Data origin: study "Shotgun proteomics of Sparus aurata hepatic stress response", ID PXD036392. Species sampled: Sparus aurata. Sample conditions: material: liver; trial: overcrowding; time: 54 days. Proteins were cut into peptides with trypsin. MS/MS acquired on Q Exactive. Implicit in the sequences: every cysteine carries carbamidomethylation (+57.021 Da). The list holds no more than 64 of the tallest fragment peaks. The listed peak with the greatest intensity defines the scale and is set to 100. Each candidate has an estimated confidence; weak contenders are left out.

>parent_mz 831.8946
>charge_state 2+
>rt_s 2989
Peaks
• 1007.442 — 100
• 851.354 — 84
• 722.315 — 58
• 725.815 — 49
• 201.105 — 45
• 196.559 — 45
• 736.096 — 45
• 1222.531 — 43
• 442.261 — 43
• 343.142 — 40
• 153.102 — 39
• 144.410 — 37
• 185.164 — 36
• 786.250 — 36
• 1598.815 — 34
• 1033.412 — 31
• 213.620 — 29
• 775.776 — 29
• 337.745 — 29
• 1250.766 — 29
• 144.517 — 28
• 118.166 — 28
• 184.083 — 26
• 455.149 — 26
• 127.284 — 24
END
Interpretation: VLPMNTGVEGGETACK, probability 0.90
Theoretical neutral mass: 1661.7753 Da; Matched intensity: 41%; Cleavages seen: 5 of 15; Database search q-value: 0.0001; From protein: Ornithine aminotransferase, mitochondrial (OAT, A0A671Y5D7); Residues: 187-202; Measured neutral mass: 1661.775 Da
Explained peaks: y7 = 722.315 | y8 = 851.354 | y10 = 1007.442 | y12 = 1222.531 | y14²⁺ = 725.815 | a2 = 185.164 | int. PMN = 343.142